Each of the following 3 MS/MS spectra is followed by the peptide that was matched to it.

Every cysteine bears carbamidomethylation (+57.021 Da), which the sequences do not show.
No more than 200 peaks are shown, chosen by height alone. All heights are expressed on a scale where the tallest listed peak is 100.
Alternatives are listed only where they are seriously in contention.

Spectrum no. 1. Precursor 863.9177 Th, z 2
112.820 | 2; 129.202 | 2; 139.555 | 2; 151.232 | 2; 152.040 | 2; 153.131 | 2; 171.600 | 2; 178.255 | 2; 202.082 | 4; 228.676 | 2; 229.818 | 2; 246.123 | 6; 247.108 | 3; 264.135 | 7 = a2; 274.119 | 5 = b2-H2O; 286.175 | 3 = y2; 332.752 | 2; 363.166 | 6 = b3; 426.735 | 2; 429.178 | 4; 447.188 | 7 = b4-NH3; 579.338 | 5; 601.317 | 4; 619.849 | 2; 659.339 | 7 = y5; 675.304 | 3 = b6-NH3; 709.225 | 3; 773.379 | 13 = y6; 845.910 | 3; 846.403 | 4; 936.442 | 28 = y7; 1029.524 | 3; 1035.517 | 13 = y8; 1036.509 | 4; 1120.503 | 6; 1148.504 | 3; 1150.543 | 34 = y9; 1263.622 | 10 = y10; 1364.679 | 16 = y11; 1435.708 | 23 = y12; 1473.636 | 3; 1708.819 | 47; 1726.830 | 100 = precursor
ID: QYATLDVYNPFETR[Label:13C(6)15N(4)]
Confidence: 99%
Mods: a heavy SILAC label on R14
Formula: C72[13C]6H113N15[15N]4O25
Residues whose order the peaks leave open: Q1-Y2, P10-E12, T13-R14

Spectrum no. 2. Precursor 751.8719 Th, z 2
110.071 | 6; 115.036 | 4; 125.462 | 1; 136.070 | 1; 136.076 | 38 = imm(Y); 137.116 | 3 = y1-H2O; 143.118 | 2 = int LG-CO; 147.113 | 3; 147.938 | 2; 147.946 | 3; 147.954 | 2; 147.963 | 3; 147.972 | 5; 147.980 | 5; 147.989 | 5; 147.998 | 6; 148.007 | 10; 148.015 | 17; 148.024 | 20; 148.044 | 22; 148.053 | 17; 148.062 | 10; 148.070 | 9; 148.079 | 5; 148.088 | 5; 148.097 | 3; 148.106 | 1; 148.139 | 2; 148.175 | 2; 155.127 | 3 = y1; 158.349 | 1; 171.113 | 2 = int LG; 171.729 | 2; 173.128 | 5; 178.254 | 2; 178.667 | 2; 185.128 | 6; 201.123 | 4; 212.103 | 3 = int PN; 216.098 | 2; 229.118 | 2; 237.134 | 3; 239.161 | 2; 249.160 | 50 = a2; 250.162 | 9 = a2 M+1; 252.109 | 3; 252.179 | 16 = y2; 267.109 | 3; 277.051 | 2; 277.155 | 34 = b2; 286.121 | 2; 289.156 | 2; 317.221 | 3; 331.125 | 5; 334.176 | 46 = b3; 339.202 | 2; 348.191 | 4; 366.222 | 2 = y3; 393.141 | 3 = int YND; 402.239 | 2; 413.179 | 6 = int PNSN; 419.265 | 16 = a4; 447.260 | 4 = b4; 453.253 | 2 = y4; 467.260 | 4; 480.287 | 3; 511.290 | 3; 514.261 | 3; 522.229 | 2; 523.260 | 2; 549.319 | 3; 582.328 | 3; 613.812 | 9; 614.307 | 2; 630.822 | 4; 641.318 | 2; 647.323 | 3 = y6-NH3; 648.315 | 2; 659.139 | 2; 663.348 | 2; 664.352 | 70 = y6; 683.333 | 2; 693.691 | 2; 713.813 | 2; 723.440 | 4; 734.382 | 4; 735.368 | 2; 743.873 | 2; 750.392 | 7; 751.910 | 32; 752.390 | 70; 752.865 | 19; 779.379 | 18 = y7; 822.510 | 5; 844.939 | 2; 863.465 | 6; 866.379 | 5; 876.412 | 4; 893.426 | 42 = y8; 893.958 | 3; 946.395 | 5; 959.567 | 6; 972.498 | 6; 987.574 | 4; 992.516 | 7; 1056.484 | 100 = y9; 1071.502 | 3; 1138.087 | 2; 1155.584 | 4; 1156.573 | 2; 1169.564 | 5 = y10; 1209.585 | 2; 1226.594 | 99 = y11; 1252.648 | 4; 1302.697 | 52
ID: YLGLYNDPNSNPK[Label:13C(6)15N(2)]
Confidence: 99%
Mods: a heavy SILAC label on K13
Formula: C61[13C]6H99N15[15N]2O22
Residues whose order the peaks leave open: Y1-L2, P8-N9

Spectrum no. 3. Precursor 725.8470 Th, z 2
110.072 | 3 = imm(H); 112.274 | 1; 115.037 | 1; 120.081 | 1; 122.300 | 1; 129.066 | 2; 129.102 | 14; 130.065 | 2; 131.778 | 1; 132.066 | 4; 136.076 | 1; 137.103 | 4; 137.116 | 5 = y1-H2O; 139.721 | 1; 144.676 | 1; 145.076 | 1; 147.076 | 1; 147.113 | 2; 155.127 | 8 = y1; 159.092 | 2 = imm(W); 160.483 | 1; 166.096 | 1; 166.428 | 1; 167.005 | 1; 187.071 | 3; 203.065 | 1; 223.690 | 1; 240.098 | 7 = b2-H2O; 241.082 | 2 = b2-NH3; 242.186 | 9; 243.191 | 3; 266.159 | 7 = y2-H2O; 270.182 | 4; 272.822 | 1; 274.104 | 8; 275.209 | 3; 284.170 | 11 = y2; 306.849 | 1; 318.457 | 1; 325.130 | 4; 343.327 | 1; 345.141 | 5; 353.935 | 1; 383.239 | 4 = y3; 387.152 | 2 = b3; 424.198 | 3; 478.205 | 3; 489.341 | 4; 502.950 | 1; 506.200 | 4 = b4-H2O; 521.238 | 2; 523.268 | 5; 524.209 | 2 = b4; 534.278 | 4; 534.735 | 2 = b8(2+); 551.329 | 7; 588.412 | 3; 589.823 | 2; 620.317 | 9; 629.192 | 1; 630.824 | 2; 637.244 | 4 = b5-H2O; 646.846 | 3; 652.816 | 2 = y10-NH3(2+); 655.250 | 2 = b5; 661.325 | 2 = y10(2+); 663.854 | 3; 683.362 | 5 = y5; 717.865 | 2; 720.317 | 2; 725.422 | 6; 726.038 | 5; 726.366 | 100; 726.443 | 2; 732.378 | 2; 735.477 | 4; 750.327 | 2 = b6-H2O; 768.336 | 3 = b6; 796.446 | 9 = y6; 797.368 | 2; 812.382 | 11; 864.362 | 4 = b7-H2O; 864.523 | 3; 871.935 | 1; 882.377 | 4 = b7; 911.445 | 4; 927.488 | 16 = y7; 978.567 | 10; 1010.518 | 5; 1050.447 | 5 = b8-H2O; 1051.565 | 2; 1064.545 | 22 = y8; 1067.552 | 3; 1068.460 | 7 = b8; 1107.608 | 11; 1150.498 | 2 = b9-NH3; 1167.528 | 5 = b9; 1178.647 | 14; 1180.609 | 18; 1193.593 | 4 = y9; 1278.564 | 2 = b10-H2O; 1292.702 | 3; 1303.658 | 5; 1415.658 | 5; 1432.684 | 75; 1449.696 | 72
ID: EQEHMINWVEK[Label:13C(6)15N(2)]
Confidence: 99%
Mods: a heavy SILAC label on K11
Formula: C57[13C]6H95N15[15N]2O20S
Residues whose order the peaks leave open: none

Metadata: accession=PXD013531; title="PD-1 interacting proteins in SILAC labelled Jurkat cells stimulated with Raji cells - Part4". Source organism: Homo sapiens. The study identifies proteins that interact with PD-1 in Jurkat T cells expressing Twin-Strep-tagged PD-1 after contact with SILAC heavy-labelled Raji B cells, expressing or lacking PD-L1, that present the superantigen SEE. Cells were analysed before stimulation and after 2 min of stimulation, in three independent replicates. Jurkat-PD-1-OST cells mixed with SILAC heavy (Lys8/Arg10) Raji cells plus SEE, lysed in n-dodecyl-β-maltoside, Strep-Tactin affinity purification, trypsin digestion; Orbitrap Fusion Lumos HCD data-dependent acquisition. Cleaved with trypsin. Recorded on Orbitrap Fusion Lumos. Note that fragments of known charge are reported as if singly charged.